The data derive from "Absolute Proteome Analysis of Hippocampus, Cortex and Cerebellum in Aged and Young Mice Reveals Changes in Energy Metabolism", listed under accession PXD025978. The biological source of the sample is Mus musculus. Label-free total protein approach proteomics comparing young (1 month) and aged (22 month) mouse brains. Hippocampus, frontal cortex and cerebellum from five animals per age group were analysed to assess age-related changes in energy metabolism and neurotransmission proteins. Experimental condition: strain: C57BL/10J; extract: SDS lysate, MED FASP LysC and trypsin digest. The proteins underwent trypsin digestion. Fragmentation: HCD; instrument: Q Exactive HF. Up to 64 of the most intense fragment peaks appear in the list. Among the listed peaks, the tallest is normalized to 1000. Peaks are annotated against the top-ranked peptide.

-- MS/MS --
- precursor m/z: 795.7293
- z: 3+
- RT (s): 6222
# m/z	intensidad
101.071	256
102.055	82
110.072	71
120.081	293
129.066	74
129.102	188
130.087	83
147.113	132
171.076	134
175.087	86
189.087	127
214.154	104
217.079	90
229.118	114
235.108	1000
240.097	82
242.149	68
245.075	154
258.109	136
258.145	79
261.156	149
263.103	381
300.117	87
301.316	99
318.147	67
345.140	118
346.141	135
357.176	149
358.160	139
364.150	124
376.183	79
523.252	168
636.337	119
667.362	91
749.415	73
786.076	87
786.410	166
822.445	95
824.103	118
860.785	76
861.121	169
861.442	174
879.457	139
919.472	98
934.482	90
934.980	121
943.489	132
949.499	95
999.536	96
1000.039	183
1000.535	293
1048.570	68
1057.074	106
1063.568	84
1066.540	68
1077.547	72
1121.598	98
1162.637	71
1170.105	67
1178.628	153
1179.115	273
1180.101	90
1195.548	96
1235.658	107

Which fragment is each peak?
147.113,y1
261.156,y2
376.183,y3
523.252,y4
636.337,y5
749.415,y6
949.499,y8
1077.547,y9
229.118,b2
357.176,b3
1195.548,b10
129.102,y1-H2O
130.087,y1-NH3
101.071,Q immonium
102.055,E immonium
110.072,H immonium
120.081,F immonium

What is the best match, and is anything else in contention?
IDQLECDHQLIQEALIFDNK
Confidence in the match: 99%
Alternative assignments: n/a